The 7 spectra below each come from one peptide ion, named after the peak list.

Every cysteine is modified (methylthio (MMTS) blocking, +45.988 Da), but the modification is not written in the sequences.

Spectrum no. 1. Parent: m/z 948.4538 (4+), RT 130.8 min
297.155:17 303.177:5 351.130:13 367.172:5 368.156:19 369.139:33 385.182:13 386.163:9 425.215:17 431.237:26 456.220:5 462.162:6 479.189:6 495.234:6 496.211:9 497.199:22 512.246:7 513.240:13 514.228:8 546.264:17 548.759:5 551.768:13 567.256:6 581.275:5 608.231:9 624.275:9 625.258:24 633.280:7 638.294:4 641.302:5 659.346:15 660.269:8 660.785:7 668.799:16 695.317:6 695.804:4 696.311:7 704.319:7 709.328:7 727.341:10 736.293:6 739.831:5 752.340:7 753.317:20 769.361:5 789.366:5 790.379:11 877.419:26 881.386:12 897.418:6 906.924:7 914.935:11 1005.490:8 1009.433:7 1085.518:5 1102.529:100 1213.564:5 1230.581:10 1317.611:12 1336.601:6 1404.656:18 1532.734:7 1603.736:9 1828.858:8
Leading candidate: (-17.03)-QEQQQQQQQQAAAVAAAATPQAQSSQPQSMLDQQR (high)
Mods: cyclisation to pyroglutamate on the N-terminus | Chemical formula: C153H248N52O59S | Calculated monoisotopic mass: 3789.7725 Da | Bonds covered: 20 of 34 | From protein: Bromodomain-containing protein 4 (BRD4, O60885) | Organism: Homo sapiens
Marked peaks: int(PQA) (297.155), y2 (303.177), b3-H2O (351.130), b3 (369.139), int(QQQ) (385.182), int(PQAQ) (425.215), y3 (431.237), int(QQQA) (456.220), b4-H2O (479.189), b4 (497.199), int(PQAQS) (512.246), int(QQQQ) (513.240), int(EQQQ) (514.228), y4 (546.264), y9++ (551.768), b5-NH3 (608.231), b5 (625.258), y5 (659.346), b6-NH3 (736.293), b6 (753.317), y6 (790.379), y7 (877.419), b7 (881.386), y16++ (914.935), y8 (1005.490), b8 (1009.433), y9 (1102.529), y10-NH3 (1213.564), y10 (1230.581), y11 (1317.611), b11 (1336.601), y12 (1404.656), y14 (1603.736), y16 (1828.858)

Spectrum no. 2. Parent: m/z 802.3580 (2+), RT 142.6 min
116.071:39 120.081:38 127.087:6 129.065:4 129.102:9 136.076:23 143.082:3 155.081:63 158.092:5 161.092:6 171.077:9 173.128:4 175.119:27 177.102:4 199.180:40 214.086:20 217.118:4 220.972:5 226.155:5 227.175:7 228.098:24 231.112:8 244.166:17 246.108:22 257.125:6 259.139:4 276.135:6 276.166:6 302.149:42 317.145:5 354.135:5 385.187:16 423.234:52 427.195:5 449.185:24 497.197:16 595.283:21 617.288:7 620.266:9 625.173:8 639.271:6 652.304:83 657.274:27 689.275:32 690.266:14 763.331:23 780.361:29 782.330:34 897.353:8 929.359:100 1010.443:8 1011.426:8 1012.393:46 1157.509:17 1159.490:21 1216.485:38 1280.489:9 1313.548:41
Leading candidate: IIPGFM(+15.99)CQGGDFTR (high)
Mods: oxidation on M6 | Chemical formula: C69H106N18O20S3 | Calculated monoisotopic mass: 1602.6993 Da | Bonds covered: 9 of 13
Marked peaks: immonium F (120.081), int(PG-CO) (127.087), int(PG) (155.081), y1-NH3 (158.092), y1 (175.119), a2 (199.180), b2 (227.175), y2-NH3 (259.139), y2 (276.166), int(PGF) (302.149), y3 (423.234), int(PGFM(+15.99)) (449.185), y5 (595.283), y6 (652.304), y12-CH4SO++ (657.274), y12++ (689.275), y7-NH3 (763.331), y7 (780.361), y8 (929.359), y9-CH4SO (1012.393), y11-CH4SO (1216.485), y11 (1280.489)

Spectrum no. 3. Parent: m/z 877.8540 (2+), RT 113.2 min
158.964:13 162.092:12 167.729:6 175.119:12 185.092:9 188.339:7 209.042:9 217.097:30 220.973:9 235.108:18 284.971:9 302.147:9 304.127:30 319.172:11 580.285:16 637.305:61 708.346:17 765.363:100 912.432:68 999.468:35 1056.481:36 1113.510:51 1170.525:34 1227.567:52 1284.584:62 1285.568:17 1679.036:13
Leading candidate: FSSCGGGGGSFGAGGGFGSR (high)
Mods: only the fixed ones | Chemical formula: C72H103N23O25S2 | Calculated monoisotopic mass: 1753.6937 Da | Bonds covered: 13 of 19 | From protein: Keratin, type II cytoskeletal 1 (KRT1, P04264) | Organism: Homo sapiens
Marked peaks: y1 (175.119), b2-H2O (217.097), b2 (235.108), y3-NH3 (302.147), b3-H2O (304.127), y3 (319.172), y6 (580.285), y7 (637.305), y8 (708.346), y9 (765.363), y10 (912.432), y11 (999.468), y12 (1056.481), y13 (1113.510), y14 (1170.525), y16 (1284.584)

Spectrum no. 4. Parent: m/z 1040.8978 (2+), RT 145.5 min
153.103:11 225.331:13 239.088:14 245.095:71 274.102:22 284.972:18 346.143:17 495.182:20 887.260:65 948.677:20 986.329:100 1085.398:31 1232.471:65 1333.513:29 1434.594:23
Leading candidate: SADEPM(+15.99)TTFVVCNECGNR (fairly high)
Mods: oxidation on M6 | Chemical formula: C81H129N23O31S5 | Calculated monoisotopic mass: 2079.7828 Da | Bonds covered: 7 of 17 | From protein: Transcription elongation factor A protein 1 (TCEA1, P23193) | Organism: Homo sapiens
Marked peaks: int(PM(+15.99)) (245.095), b3 (274.102), int(PM(+15.99)T) (346.143), y4 (495.182), y7 (887.260), y8 (986.329), y9 (1085.398), y10 (1232.471), y11 (1333.513)

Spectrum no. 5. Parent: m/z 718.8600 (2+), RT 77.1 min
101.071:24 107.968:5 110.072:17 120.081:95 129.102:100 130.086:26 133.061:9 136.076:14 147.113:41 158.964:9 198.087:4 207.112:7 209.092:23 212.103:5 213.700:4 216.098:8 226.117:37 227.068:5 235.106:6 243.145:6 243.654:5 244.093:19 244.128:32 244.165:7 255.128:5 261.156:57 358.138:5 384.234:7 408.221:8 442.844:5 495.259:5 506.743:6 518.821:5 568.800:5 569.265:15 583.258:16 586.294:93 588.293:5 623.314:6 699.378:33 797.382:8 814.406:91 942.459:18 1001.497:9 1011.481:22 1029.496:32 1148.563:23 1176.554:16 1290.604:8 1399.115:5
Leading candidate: RNLSDIDQSFNK (high)
Mods: none | Chemical formula: C60H97N19O22 | Calculated monoisotopic mass: 1435.7056 Da | Bonds covered: 8 of 11 | From protein: Serine-protein kinase ATM (ATM, Q13315) | Organism: Homo sapiens
Marked peaks: immonium Q (101.071), immonium F (120.081), y1-H2O (129.102), y1-NH3 (130.086), y1 (147.113), int(QS-H2O) (198.087), int(SF-CO) (207.112), int(QS) (216.098), int(SF) (235.106), y2-H2O (243.145), int(DQ) (244.093), y2-NH3 (244.128), y2 (261.156), b3 (384.234), y3 (408.221), y4 (495.259), b9-NH3++ (506.743), b5-NH3 (569.265), b5 (586.294), y5 (623.314), b6 (699.378), b7-NH3 (797.382), b7 (814.406), b8 (942.459), a9 (1001.497), b9-H2O (1011.481), b9 (1029.496), y10-H2O (1148.563), b10 (1176.554), b11 (1290.604)

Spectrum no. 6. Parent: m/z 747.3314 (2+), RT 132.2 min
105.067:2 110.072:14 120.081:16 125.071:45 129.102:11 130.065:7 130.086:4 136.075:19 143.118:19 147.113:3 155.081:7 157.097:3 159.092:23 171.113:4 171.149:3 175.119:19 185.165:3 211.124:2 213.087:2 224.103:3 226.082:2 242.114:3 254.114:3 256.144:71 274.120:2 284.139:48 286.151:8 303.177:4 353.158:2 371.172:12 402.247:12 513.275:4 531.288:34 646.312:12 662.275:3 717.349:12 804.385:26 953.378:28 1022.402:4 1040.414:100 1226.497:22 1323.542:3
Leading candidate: GLPWSCSADEVQR (high)
Mods: only the fixed ones | Chemical formula: C62H96N18O21S2 | Calculated monoisotopic mass: 1492.6439 Da | Bonds covered: 11 of 12 | From protein: Heterogeneous nuclear ribonucleoprotein H (HNRNPH1, P31943) | Organism: Homo sapiens
Marked peaks: a2 (143.118), immonium W (159.092), b2 (171.113), y1 (175.119), int(PW-CO) (256.144), int(WS) (274.120), int(PW) (284.139), y2-NH3 (286.151), y2 (303.177), int(PWS-H2O) (353.158), int(PWS) (371.172), y3 (402.247), y4-H2O (513.275), y4 (531.288), y5 (646.312), y11++ (662.275), y6 (717.349), y7 (804.385), y8 (953.378), y9-H2O (1022.402), y9 (1040.414), y10 (1226.497), y11 (1323.542)

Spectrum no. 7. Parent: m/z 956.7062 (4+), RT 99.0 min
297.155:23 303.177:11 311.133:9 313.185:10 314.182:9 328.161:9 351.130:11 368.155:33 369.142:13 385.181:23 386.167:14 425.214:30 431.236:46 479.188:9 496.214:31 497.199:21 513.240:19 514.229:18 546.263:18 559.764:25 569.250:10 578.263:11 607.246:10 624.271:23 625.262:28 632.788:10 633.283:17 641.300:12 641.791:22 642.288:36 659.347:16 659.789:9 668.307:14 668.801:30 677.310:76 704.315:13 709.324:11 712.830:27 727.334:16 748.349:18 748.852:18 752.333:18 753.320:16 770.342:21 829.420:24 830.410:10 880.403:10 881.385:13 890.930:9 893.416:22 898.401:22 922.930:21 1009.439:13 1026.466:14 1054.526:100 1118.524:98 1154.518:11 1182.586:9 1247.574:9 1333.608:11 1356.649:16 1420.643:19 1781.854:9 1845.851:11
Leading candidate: QEQQQQQQQQAAAVAAAATPQAQSSQPQSM(+15.99)LDQQR (fairly high)
Mods: oxidation on M30 | Chemical formula: C153H251N53O60S | Calculated monoisotopic mass: 3822.7940 Da | Bonds covered: 16 of 34 | From protein: Bromodomain-containing protein 4 (BRD4, O60885) | Organism: Homo sapiens
Marked peaks: int(PQA) (297.155), y2 (303.177), int(AAAV) (313.185), int(QQA) (328.161), b3-H2O (368.155), b3-NH3 (369.142), int(QQQ) (385.181), b3 (386.167), int(PQAQ) (425.214), y3 (431.236), b4-H2O (496.214), b4-NH3 (497.199), int(QQQQ) (513.240), b4 (514.229), y4 (546.263), y9++ (559.764), b5-H2O (624.271), b5-NH3 (625.262), b5 (642.288), y5 (659.347), b6-H2O (752.333), b6-NH3 (753.320), b6 (770.342), y7-CH4SO (829.420), y16-CH4SO++ (890.930), y7 (893.416), b7 (898.401), y16++ (922.930), b8-NH3 (1009.439), b8 (1026.466), y9-CH4SO (1054.526), y9 (1118.524), b9 (1154.518), y10-CH4SO (1182.586), y11 (1333.608), y12-CH4SO (1356.649), y12 (1420.643)

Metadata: Biological source: Homo sapiens. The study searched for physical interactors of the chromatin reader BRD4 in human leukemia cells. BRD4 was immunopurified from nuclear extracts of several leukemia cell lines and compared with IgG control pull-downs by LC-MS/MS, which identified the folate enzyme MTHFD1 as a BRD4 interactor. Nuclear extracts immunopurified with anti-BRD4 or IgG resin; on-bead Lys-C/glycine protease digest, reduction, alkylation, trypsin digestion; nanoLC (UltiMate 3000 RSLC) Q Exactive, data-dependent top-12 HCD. Experimental condition: strain: MV4-11; material: nuclear extract of leukemia cells; treatment: anti-BRD4 pull-down; extract: BRD4 immunopurification, on-bead digest. Proteins were cut into peptides with trypsin. The peptide ions were fragmented by HCD; the mass spectrometer was Q Exactive.